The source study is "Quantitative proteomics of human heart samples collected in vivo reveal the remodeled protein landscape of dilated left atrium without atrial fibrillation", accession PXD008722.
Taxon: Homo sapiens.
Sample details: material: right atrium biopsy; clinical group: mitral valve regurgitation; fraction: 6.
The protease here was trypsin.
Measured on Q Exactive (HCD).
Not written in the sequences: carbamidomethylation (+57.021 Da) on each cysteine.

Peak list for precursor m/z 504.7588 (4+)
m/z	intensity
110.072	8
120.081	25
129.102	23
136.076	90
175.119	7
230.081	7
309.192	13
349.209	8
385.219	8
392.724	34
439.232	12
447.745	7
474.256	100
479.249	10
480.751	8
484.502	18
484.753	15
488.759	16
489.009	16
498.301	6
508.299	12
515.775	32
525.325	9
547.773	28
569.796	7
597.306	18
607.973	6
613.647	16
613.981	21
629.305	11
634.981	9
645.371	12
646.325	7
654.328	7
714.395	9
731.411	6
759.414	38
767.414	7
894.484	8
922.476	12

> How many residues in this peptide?
Residue count: 16.

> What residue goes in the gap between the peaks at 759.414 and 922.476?
The residue matching the gap of 163.062 is tyrosine (Y), residue mass 163.063.

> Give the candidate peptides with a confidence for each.
IDRLFNYM(ox)YSTAPRPR
Est. probability: 0.99

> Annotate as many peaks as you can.
120.081 (imm F), 136.076 (imm Y), 175.119 (y1), 349.209 (y6++), 385.219 (b3), 392.724 (y7++), 474.256 (y8++), 488.759 (parent-CH4SO++++), 489.009 (parent-CH4SO++++ isotope), 498.301 (b4), 508.299 (y4-NH3), 515.775 (y9-CH4SO++), 525.325 (y4), 547.773 (y9++), 597.306 (y10-CH4SO++), 629.305 (y10++), 634.981 (y15+++), 645.371 (b5), 759.414 (b6), 767.414 (y7-NH3), 894.484 (a7), 922.476 (b7)